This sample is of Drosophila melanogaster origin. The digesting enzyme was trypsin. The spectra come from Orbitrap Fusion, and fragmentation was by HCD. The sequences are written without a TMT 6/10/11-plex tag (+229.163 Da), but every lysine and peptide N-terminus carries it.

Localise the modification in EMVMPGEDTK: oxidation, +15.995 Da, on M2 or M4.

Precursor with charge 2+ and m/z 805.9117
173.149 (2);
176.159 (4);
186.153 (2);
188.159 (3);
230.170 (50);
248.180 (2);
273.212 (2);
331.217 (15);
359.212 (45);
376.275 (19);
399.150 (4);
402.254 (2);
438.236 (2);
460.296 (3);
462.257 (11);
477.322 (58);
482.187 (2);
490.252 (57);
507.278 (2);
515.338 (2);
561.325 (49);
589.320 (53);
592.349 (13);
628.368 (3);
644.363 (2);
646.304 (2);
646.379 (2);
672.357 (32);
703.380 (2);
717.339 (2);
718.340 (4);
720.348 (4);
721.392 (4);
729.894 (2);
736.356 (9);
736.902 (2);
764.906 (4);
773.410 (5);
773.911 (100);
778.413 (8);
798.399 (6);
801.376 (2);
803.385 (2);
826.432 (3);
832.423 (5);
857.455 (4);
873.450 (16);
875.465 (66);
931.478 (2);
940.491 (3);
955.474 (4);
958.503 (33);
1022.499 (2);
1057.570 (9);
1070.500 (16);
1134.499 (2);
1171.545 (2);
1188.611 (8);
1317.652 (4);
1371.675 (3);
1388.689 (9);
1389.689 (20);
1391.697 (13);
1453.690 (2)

Putting the modification on M4 matches b2 at 490.252, b3 at 589.320 and y7 at 1022.499; putting it on M2 does not. M4 is the modified position, so the peptide reads EMVM[Oxidation]PGEDTK.

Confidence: 99%
Ion assignments:
parent-CH4SO++: 773.911
y6: 875.465
y2: 477.322
b2: 490.252
b3: 589.320
cleaved tag: 230.170
a3: 561.325
b1: 359.212
y7-CH4SO: 958.503
b4-CH4SO: 672.357
y1: 376.275
b8-CH4SO: 1070.500
a1: 331.217
y3: 592.349
a2: 462.257
b4: 736.356
y8-CH4SO: 1057.570
y9-CH4SO: 1188.611
y5: 778.413
b4-H2O: 718.340
y4: 721.392
b7-CH4SO: 955.474
internal-PGED: 399.150
y6-H2O: 857.455
y2-NH3: 460.296
b6-CH4SO: 826.432
y6++: 438.236
b8: 1134.499
y7: 1022.499
b9-CH4SO: 1171.545
y4-H2O: 703.380